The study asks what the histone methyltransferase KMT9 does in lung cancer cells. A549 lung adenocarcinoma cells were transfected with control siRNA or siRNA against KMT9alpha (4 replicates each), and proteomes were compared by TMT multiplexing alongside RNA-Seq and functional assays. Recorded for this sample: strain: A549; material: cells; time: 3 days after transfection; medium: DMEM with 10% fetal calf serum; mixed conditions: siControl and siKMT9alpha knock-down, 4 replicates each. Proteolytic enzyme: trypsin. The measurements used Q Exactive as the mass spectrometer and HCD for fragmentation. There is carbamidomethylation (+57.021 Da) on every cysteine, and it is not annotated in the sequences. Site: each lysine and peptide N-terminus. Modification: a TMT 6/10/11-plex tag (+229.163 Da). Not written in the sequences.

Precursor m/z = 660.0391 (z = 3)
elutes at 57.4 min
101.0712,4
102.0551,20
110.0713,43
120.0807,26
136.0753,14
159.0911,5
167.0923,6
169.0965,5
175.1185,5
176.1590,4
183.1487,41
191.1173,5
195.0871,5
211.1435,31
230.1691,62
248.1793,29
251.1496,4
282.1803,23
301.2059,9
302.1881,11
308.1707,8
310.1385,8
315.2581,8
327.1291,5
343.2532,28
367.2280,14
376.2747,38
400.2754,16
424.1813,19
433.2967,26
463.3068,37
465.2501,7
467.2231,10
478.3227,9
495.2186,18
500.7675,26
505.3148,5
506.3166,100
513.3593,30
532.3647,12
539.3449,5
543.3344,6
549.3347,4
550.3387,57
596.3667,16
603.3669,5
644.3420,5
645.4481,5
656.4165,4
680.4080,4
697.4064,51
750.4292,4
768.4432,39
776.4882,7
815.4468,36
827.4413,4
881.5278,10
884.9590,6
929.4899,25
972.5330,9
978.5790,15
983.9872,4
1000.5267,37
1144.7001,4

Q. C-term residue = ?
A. Lysine, symbol K.

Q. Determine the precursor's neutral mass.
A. 1977.095 Da, obtained as 3 × (m/z − 1.00728).

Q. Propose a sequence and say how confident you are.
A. LYPPDNAPLAFSSK
Reliability: 99%
Competing matches: none in contention

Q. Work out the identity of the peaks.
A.
120.08,immonium F
136.08,immonium Y
169.10,internal-AP
183.15,internal-PL-CO
211.14,internal-PL
230.17,intact tag
282.18,internal-APL
310.14,internal-PPD
315.26,a1
327.13,internal-PDN
343.25,b1
376.27,y1
424.18,internal-PPDN
463.31,y2
478.32,a2
495.22,internal-PPDNA
506.32,b2
550.34,y3
603.37,b3
697.41,y4
750.43,y5-H2O
768.44,y5
815.45,b5
881.53,y6
929.49,b6
972.53,a7
978.58,y7
1000.53,b7